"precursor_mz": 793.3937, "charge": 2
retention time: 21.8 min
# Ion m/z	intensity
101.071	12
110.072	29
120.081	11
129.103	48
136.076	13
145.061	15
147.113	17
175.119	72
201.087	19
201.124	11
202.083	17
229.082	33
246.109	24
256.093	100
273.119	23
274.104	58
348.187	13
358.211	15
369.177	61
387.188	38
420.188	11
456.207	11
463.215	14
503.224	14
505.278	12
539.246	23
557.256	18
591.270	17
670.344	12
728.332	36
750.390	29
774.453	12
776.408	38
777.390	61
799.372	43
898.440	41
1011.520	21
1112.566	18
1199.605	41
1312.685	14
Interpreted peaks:
y1 +K 147.113
y3 +SN 348.187
y4 +D 463.215
y5 +Q 591.270
y6 +H 728.332
y7 +A 799.372
y8 +V 898.440
y9 +I 1011.520
y10 +T 1112.566
y11 +S 1199.605
y12 +L 1312.685
b2 +(+57.02)-DT 274.104
b3 +L 387.188
y1-18 129.103
b2-18 256.093
b3-18 369.177
b4-18 456.207
b5-18 557.256
b6-18 670.344
a1 145.061
a2 246.109
int(LS) 201.124
int(SN) 202.083
immonium Q 101.071
immonium H 110.072
Putative peptide: (+57.02)-DTLSTIVAHQDSNK - 65%; D(+57.02)TLSTIVAHQDSNK - 5%
Localization is not certain.
Precursor neutral mass: 1584.773 Da

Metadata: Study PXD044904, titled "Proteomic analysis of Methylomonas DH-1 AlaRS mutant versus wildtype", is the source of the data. The origin of the sample is Methylomonas sp. The sample: strain: DH-1; material: cells; medium: nitrate mineral salts medium with 20% methane. The sample was digested using trypsin. The mass spectrometer used was Q Exactive Plus, with HCD as the fragmentation method.